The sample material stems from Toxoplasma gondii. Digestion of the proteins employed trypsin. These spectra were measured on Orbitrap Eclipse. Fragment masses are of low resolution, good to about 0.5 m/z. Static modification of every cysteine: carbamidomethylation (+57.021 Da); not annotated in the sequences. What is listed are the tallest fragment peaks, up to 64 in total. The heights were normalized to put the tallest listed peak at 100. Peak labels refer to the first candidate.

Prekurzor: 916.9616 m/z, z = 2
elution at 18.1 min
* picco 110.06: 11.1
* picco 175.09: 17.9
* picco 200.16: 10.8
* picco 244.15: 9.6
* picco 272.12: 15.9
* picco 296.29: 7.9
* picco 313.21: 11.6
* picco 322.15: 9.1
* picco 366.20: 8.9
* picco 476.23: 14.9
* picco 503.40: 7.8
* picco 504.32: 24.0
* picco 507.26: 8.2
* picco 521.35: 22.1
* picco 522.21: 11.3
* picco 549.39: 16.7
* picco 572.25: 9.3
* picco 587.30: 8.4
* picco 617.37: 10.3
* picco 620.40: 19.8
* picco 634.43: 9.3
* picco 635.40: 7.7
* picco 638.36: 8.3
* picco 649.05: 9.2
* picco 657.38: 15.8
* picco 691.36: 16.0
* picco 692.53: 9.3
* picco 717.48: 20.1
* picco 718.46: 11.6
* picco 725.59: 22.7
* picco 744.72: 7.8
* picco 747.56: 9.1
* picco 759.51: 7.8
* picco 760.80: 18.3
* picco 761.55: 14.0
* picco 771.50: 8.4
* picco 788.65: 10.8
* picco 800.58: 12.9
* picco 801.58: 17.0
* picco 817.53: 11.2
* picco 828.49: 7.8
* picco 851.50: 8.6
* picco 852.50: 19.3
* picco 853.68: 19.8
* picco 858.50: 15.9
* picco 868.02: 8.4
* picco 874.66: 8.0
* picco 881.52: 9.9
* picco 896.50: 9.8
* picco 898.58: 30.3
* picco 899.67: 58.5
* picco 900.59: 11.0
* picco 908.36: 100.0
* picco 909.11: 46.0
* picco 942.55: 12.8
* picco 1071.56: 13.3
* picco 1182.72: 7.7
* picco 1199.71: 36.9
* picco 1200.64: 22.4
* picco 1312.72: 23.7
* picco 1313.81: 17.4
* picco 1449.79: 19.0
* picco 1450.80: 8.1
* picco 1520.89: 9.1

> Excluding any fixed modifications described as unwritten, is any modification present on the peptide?
No modification to report.

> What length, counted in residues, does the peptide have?
17 residues.

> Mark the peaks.
175.09 (y1), 549.39 (y5), 620.40 (y6), 691.36 (y7), 828.49 (y8), 942.55 (y9), 1071.56 (y10), 1199.71 (y11), 1312.72 (y12), 1449.79 (y13), 725.59 (y13++), 1520.89 (y14), 817.53 (y15++), 200.16 (b2), 313.21 (b3), 521.35 (b5), 634.43 (b6), 1182.72 (y11-NH3), 296.29 (b3-NH3), 366.20 (b4-H2O), 503.40 (b5-H2O), 504.32 (b5-NH3), 617.37 (b6-NH3), 874.66 (b8-NH3), 908.36 (precursor-H2O++), 110.06 (Imm-H), 692.53 (y7 isotope), 1200.64 (y11 isotope), 1313.81 (y12 isotope), 1450.80 (y13 isotope)

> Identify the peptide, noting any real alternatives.
QAIAHIQENHAAGPGYR, confident

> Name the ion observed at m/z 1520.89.
At m/z 1520.89: y14, corresponding to the last 14 residues (AHIQENHAAGPGYR), charge 1+.

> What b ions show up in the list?
b2, b3, b5 and b6.